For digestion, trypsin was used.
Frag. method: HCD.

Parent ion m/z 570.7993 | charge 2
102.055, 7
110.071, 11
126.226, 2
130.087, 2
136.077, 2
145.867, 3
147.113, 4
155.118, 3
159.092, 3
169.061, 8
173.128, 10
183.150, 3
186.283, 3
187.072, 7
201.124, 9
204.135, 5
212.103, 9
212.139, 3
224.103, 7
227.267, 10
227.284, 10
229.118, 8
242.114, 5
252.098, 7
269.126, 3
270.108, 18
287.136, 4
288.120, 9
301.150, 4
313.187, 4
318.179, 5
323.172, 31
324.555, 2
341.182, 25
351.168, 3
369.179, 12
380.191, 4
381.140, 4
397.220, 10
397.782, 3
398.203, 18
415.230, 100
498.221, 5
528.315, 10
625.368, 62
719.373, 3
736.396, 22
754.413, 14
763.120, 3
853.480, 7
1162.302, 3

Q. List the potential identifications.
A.
#1 EGTVEPLPNGK | 0.99

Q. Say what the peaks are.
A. 147.113 -> y1, 204.135 -> y2, 318.179 -> y3, 415.230 -> y4, 528.315 -> y5, 625.368 -> y6, 313.187 -> y6 2+, 754.413 -> y7, 853.480 -> y8, 187.072 -> b2, 288.120 -> b3, 130.087 -> y1-NH3, 301.150 -> y3-NH3, 397.220 -> y4-H2O, 398.203 -> y4-NH3, 736.396 -> y7-H2O, 169.061 -> b2-H2O, 270.108 -> b3-H2O, 369.179 -> b4-H2O, 498.221 -> b5-H2O, 102.055 -> a1, 173.128 -> TV-CO internal, 201.124 -> TV internal, 212.103 -> PN internal, 229.118 -> VE internal, 269.126 -> PNG internal